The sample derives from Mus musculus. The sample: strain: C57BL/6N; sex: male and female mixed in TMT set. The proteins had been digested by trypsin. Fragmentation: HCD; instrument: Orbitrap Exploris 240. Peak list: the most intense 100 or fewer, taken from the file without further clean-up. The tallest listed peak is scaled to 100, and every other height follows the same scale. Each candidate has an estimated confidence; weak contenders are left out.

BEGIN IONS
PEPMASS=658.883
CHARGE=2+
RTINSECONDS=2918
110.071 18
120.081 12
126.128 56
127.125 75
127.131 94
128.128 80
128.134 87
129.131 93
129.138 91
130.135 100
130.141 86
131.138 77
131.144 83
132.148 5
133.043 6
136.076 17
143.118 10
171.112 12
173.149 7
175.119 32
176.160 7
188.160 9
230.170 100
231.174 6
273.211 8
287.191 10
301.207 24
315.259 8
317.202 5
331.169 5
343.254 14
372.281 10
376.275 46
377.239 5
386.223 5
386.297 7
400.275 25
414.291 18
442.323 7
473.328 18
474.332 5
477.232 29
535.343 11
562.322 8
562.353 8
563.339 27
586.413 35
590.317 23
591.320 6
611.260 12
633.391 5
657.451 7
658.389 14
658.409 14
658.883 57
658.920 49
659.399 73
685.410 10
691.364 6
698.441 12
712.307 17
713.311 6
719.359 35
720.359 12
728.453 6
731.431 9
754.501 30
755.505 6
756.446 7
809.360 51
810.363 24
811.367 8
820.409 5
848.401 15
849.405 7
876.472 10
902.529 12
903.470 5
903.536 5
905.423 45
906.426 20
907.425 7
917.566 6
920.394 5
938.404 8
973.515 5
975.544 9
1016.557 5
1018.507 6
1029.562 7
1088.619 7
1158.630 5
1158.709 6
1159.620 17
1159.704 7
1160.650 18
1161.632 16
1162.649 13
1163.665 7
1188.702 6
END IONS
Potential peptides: {"(tmt)-ALVQGMEAIR": 0.90}
Modified residues: a TMT 6/10/11-plex tag on the N-terminus
Molecular formula: C54[13C]4H102N15[15N]O16S
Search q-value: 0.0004
Precursor neutral mass: 1315.751 Da
Fragment ions:
230.170	cleaved tag
130.135	reporter
127.131	reporter
129.131	reporter
129.138	reporter
128.134	reporter
130.141	reporter
131.144	reporter
128.128	reporter
131.138	reporter
127.125	reporter
658.883	parent++
126.128	reporter
175.119	y1
301.207	b1
414.291	b2
698.441	b5
273.211	a1
1029.562	b8
386.297	a2
231.174	cleaved tag isotope
903.470	y8
1016.557	y9
132.148	reporter isotope
Likely also present: (tmt)-GLYPAPLK(tmt), 2+, precursor 658.92. Ions: y1 376.275, b2 400.275, b3 563.339, y3 586.413, y4 657.451, b5 731.431, y5 754.501, y6 917.566